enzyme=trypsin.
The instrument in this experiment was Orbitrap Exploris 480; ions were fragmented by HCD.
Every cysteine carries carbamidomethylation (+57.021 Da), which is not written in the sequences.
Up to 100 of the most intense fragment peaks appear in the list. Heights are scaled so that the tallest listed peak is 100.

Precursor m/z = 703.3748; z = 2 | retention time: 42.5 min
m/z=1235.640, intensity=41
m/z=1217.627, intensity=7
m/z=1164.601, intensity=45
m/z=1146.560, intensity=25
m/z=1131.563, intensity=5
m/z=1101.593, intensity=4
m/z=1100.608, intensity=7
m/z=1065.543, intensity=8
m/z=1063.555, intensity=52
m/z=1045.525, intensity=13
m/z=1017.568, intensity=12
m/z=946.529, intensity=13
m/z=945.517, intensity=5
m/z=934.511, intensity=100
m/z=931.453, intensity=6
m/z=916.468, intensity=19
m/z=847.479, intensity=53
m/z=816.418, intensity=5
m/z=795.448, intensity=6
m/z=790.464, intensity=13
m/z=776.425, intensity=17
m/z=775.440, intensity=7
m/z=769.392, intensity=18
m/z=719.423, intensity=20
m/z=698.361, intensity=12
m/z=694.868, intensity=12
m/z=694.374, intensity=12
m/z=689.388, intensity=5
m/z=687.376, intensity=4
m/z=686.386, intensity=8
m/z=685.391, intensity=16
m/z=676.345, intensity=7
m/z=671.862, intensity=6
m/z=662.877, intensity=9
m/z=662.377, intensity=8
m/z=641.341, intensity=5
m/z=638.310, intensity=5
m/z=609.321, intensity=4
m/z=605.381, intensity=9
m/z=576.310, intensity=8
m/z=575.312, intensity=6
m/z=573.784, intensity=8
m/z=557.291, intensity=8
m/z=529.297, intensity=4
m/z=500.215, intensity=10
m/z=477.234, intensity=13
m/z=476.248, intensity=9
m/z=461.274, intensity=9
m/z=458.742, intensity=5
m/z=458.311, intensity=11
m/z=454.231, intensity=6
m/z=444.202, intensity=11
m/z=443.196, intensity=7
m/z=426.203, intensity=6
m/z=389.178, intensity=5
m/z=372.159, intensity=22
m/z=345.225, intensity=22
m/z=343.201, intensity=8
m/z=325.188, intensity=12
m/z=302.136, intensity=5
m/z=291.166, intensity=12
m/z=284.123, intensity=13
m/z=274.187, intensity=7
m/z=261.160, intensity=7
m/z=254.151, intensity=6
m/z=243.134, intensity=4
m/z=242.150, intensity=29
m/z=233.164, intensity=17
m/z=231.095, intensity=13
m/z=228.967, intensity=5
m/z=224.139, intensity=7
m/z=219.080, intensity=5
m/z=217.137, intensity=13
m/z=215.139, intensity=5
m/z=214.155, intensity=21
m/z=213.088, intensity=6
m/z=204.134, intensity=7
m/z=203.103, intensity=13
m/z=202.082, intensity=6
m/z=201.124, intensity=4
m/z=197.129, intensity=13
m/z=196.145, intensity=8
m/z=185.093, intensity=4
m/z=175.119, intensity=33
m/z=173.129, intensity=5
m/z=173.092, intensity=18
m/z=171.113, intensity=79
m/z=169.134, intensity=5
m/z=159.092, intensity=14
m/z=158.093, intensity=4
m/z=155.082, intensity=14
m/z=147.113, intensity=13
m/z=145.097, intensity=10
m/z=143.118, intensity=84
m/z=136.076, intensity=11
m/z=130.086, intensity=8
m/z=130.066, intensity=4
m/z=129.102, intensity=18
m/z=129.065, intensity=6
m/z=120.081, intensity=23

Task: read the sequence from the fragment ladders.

The 2+ precursor ion, m/z 703.3748, has neutral mass 1404.735 Da.

y series (read from the C-terminus; start 19.018, water plus a proton):
y1 175.119: +156.101 = R
y2 274.187: +99.068 = V
y3 345.225: +71.038 = A
y4 458.311: +113.086 = L/I
y5 605.381: +147.070 = F
y6 719.423: +114.042 = N
y7 790.464: +71.041 = A
y8 847.479: +57.015 = G
y9 934.511: +87.032 = S
y10 1063.555: +129.044 = E
y11 1164.601: +101.046 = T
y12 1235.640: +71.039 = A
Last y -> MH+ (whole peptide): 170.10 = a mass that would fit A + V, or G + L/I

b series | from N-terminus | start H+ (1.007):
b2 171.113: +170.106 = a mass that would fit A + V, or G + L/I
b3 242.150: +71.037 = A
b4 343.201: +101.051 = T

These singly charged ions give only part of the sequence: [170.106 Da]ATESGANFLAVR. Mass does not tell L from I, so L stands for either.

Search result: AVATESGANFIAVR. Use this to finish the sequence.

- AV: calculated 170.106, observed 170.106
Calculated mass 1404.736 Da; observed 1404.735 Da.

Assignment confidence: secure, 99%
What each peak is:
m/z 120.081: F immonium
m/z 129.065: internal GA
m/z 143.118: a2
m/z 145.097: internal AT-CO
m/z 155.082: internal AT-H2O
m/z 158.093: y1-NH3
m/z 171.113: b2
m/z 173.092: internal AT
m/z 175.119: y1
m/z 214.155: a3
m/z 224.139: b3-H2O
m/z 242.150: b3
m/z 274.187: y2
m/z 284.123: internal ATE-H2O
m/z 302.136: internal ATE
m/z 325.188: b4-H2O
m/z 343.201: b4
m/z 345.225: y3
m/z 454.231: b5-H2O
m/z 458.311: y4
m/z 605.381: y5
m/z 609.321: y12-H2O^2
m/z 694.374: p-H2O^2
m/z 694.868: p-NH3^2
m/z 719.423: y6
m/z 790.464: y7
m/z 847.479: y8
m/z 934.511: y9
m/z 1063.555: y10
m/z 1164.601: y11
m/z 1217.627: y12-H2O
m/z 1235.640: y12
Further peaks fit a co-eluting peptide: LFTEFAGHELSR, 2+, precursor 703.86. Ions: b2 261.160, y5 641.341, y6 698.361, y7 769.392, y8 916.468, y10 1146.560